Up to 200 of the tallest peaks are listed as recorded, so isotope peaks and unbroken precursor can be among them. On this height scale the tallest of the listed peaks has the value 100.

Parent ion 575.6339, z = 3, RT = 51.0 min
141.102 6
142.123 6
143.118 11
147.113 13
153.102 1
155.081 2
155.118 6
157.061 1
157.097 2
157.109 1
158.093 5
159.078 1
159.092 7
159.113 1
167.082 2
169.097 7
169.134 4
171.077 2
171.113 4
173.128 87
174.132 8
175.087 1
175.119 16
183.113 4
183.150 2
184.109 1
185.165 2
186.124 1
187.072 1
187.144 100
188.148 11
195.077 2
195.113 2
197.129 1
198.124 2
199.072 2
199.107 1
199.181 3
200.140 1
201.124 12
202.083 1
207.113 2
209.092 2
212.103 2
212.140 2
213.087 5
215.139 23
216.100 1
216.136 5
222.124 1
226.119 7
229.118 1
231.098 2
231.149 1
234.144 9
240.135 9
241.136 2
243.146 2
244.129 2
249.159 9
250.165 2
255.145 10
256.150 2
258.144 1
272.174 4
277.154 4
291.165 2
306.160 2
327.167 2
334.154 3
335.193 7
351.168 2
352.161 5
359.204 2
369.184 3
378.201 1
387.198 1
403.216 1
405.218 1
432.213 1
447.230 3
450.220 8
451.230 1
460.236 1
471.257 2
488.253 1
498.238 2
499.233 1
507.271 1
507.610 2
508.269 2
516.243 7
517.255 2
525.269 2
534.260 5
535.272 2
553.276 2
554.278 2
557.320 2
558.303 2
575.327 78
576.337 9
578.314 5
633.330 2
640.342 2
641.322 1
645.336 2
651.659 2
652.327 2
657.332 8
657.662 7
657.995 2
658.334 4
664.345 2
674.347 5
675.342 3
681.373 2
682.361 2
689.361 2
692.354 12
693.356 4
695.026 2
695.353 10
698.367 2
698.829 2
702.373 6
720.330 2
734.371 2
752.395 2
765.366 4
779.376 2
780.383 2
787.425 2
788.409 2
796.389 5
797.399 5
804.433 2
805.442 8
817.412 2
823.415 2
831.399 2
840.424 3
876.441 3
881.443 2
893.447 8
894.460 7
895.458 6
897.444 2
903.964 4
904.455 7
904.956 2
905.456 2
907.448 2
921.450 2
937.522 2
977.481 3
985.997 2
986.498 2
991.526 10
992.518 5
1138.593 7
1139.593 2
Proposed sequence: TVEEKFWLNKDTSK
Estimated probability: 99%
Modified residues: none; Error: +1.0 ppm; Explained intensity: 28%; Bonds covered: 11 of 13; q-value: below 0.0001; Observed mass: 1723.880 Da
Interpreted peaks: 147.11 -> y1 +K, 234.14 -> y2 +S, 335.19 -> y3 +T, 450.22 -> y4 +D, 578.31 -> y5 +K, 692.35 -> y6 +N, 805.44 -> y7 +L, 991.53 -> y8 +W, 1138.59 -> y9 +F, 698.37 -> y11^2 +EK, 201.12 -> b2 +TV, 734.37 -> b6, 216.14 -> y2-18, 159.09 -> y3-18^2, 432.21 -> y4-18, 674.35 -> y6-18, 787.43 -> y7-18, 788.41 -> y7-17, 689.36 -> y11-18^2, 183.11 -> b2-18, 508.27 -> b8-18^2, 173.13 -> a2, 471.26 -> int. LNKD, 534.26 -> int. EEKF, 174.13 -> a2 13C, 693.36 -> y6 13C, 1139.59 -> y9 13C

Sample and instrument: Biological source: Equus caballus. The study examines systemic proteome changes in early equine pregnancy by comparing blood plasma from pregnant and non-pregnant Thoroughbred mares at day 14 after ovulation. Plasma results were aligned with proteomes of uterine fluid (histotroph) and conceptus yolk sac fluid from 14-day pregnant mares. Plasma lysed in Na2CO3 with inhibitors, sonicated, urea/thiourea denatured, reduced (DTT), alkylated (iodoacetamide), Lys-C/trypsin digested, lipids precipitated with formic acid, desalted; processed in batches of 12; LC-MS/MS on Orbitrap (Exactive Plus / Exploris 480). Proteolytic enzyme: trypsin. MS/MS fragmentation: HCD.